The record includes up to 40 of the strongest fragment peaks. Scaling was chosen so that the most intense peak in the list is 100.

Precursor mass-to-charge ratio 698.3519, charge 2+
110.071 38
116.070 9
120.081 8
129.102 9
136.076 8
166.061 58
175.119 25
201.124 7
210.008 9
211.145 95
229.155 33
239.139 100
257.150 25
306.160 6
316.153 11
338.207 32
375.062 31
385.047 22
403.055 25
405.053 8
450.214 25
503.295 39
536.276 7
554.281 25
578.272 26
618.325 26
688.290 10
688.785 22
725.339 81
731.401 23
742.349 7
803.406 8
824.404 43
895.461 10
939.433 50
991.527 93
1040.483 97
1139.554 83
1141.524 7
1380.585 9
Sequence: (+42.01)-TIVTDVFQGSMR (confidence 0.99)
Modified residues: acetylation on the N-terminus; Theoretical neutral mass: 1394.6864 Da; Explained intensity: 55%; Backbone bonds with an ion: 9 of 11; Source protein: Ubiquitin carboxyl-terminal hydrolase 39 (USP39, Q53GS9); Location: 343-354; Taxon: Homo sapiens; Neutral mass: 1394.689 Da
Annotated peaks: 175.119 is y_1 | 306.160 is y_2 | 450.214 is y_4 | 578.272 is y_5 | 725.339 is y_6 | 824.404 is y_7 | 939.433 is y_8 | 1040.483 is y_9 | 1139.554 is y_10 | 257.150 is b_2 | 239.139 is b_2-H2O | 338.207 is b_3-H2O | 554.281 is b_5-H2O | 116.070 is a_1 | 229.155 is a_2 | 201.124 is internal-VT | 316.153 is internal-VTD | 120.081 is Imm-F

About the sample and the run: Sample from Homo sapiens. Cleavage enzyme: trypsin. These are HCD spectra.